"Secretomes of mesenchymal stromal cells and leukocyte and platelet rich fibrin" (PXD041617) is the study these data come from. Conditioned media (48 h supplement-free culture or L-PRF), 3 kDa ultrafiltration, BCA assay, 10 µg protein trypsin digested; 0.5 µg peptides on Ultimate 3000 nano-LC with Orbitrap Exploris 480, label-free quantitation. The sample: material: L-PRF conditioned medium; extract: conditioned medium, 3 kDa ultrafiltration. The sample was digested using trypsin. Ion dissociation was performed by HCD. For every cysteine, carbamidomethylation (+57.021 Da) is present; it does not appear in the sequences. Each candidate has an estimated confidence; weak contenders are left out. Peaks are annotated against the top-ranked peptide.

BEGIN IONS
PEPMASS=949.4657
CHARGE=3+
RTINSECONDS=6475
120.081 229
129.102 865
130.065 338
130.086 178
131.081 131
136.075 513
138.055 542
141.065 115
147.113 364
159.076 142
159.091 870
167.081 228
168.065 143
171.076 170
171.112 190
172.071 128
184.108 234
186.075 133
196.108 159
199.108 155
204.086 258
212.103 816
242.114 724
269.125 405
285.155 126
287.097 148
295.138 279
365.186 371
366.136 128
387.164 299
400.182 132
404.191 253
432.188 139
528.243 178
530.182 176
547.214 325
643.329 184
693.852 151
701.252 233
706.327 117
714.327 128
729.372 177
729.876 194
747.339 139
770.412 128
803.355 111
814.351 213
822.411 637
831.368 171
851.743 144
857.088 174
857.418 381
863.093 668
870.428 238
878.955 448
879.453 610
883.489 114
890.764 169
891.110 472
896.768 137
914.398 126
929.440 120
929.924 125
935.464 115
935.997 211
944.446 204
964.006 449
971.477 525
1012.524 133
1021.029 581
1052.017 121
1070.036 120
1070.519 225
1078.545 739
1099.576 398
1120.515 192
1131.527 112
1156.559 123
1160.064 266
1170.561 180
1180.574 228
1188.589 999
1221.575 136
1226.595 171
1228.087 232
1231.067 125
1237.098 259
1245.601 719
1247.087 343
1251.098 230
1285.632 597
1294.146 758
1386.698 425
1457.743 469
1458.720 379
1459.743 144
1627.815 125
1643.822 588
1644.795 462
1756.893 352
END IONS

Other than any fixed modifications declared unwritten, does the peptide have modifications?
No, none to report.

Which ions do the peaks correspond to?
147.113: y1 +K, 365.186: y3 +SM, 714.327: y5 +WY, 870.428: y6 +R, 971.477: y7 +T, 1099.576: y8 +K, 1285.632: y9 +W, 643.329: y9++, 1386.698: y10 +T, 693.852: y10++, 1457.743: y11 +A, 729.372: y11++, 1643.822: y12 +W, 822.411: y12++, 1756.893: y13 +I, 878.955: y13++, 964.006: y15++ +GI, 1021.029: y16++ +N, 1078.545: y17++ +D, 1188.589: y19++ +GY, 1245.601: y20++ +N, 1294.146: y21++ +P, 863.093: y21+++, 896.768: y22+++ +T, 159.076: b2 +AS, 528.243: b6, 1160.064: b20++, 129.102: y1-H2O, 130.086: y1-NH3, 1012.524: y16-NH3++, 1070.036: y17-NH3++, 1237.098: y20-NH3++, 141.065: b2-H2O, 242.114: b3-H2O, 929.440: b17-H2O++, 131.081: a2, 171.112: int. GI, 172.071: int. NG, 184.108: int. PN-CO, 199.108: int. TP, 212.103: int. PN, 269.125: int. PNG, 285.155: int. NGI, 287.097: int. DNG, 400.182: int. STPN, 432.188: int. PNGY, 547.214: int. PNGYD, 136.075: immonium Y, 159.091: immonium W, 729.876: y11++ isotope, 879.453: y13++ isotope

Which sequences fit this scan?
ASTPNGYDNGIIWATWKTRWYSMK
Estimated probability: 0.99